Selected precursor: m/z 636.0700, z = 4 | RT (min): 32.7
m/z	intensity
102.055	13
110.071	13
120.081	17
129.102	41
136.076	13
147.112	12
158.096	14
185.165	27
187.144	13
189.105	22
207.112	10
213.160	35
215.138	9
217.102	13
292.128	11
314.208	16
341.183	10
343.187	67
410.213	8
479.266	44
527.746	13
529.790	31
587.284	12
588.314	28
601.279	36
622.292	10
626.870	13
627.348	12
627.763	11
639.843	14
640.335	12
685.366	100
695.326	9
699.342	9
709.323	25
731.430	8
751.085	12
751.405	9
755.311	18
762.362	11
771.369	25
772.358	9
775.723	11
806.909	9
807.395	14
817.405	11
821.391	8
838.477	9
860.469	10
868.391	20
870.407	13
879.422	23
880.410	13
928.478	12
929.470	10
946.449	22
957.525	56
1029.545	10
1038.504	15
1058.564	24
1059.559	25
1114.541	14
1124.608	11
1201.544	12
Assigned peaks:
147.112: y1 +K
588.314: y5
685.366: y6 +P
343.187: y6(2+)
928.478: y9 +SGV
1124.608: y11 +PV
1114.541: y19(2+)
775.723: y20(3+) +P
217.102: b2 +LC
709.323: b11(2+)
807.395: b13(2+) +PV
879.422: b15(2+) +SG
129.102: y1-18
627.348: y12-18(2+)
870.407: b15-18(2+)
189.105: a2
341.183: internal PVSG
110.071: imm. H
120.081: imm. F
136.076: imm. Y
Putative peptide: LCPTDYHRFHFPVSGVPGPWTK
Assignment confidence: fairly confident, 90%
Modified residues: none | Formula: C120H169N31O29S | Theoretical neutral mass: 2540.2423 Da | Matched intensity: 40% | Bonds covered: 8 of 21 | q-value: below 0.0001 | Source protein: Phosphatidylserine decarboxylase-related (Amuc_1652, B2UM27) | Residues: 162-183 | Taxon: Akkermansia muciniphila | Neutral mass: 2540.251 Da
Looks chimeric with: VLTPEEAASLIK/2 at m/z 635.87, with b2 213.160, b3 314.208, y7 731.430, y8 860.469, y9 957.525

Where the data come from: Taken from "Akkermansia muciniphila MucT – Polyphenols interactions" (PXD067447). Derived from Akkermansia muciniphila ATCC BAA-835. The digesting enzyme was trypsin. Instrument and fragmentation method: Orbitrap Exploris 480, HCD.